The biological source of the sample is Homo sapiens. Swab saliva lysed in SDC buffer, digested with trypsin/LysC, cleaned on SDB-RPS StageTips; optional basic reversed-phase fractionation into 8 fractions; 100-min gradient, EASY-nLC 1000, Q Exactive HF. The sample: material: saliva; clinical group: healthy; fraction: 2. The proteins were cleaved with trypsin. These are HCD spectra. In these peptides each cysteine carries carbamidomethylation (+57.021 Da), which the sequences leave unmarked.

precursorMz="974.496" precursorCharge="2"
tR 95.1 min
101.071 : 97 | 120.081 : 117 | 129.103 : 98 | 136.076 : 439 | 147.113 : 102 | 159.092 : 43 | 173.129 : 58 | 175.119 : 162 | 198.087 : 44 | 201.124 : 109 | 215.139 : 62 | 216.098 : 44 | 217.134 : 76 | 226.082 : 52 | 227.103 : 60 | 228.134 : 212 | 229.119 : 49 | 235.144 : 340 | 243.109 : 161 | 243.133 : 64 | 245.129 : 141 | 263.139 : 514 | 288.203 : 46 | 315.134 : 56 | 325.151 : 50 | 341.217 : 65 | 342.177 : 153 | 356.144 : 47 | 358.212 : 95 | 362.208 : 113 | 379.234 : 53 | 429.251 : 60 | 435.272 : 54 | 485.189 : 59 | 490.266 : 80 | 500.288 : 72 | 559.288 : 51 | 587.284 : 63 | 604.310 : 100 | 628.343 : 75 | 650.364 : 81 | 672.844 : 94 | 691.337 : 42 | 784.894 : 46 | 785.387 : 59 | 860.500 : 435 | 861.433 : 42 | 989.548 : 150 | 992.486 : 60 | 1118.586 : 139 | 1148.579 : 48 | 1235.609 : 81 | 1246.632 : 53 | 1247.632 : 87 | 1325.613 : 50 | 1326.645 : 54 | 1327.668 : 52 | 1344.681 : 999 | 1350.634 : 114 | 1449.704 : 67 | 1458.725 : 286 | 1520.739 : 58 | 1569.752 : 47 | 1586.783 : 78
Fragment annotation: 175.119 -> y1 +R | 288.203 -> y2 +L | 435.272 -> y3 +F | 650.364 -> y5 +SQ | 860.500 -> y7 +PL | 989.548 -> y8 +E | 1118.586 -> y9 +Q[+0.9840] | 1247.632 -> y10 +E | 1344.681 -> y11 +P | 672.844 -> y11^2 | 1458.725 -> y12 +N | 1586.783 -> y13 +Q | 263.139 -> b2 +YV | 362.208 -> b3 +V | 490.266 -> b4 +Q | 604.310 -> b5 +N | 1569.752 -> y13-NH3 | 784.894 -> y13-H2O^2 | 785.387 -> y13-NH3^2 | 245.129 -> b2-H2O | 587.284 -> b5-NH3 | 235.144 -> a2 | 173.129 -> internal LS-CO | 198.087 -> internal SQ-H2O | 201.124 -> internal LS | 216.098 -> internal SQ | 227.103 -> internal PE | 228.134 -> internal VQ | 243.109 -> internal QN | 342.177 -> internal VQN | 356.144 -> internal PEQ[+0.9840] | 485.189 -> internal PEQ[+0.9840]E | 101.071 -> imm(Q) | 120.081 -> imm(F) | 136.076 -> imm(Y)
Putative peptide: YVVQNPEQ[+0.9840]EPLSQFLR
Est. probability: 0.99
PTMs: deamidation on Q8
Molecular formula: C88H134N22O28
Matched intensity: 76%
Bonds covered: 12 of 15
From protein: Protein POF1B (POF1B, Q8WVV4)
Protein positions: 139-154
Taxon: Homo sapiens
Precursor neutral mass: 1946.977 Da
Order not shown by the fragments: Y1-V2, P10-L11, S12-Q13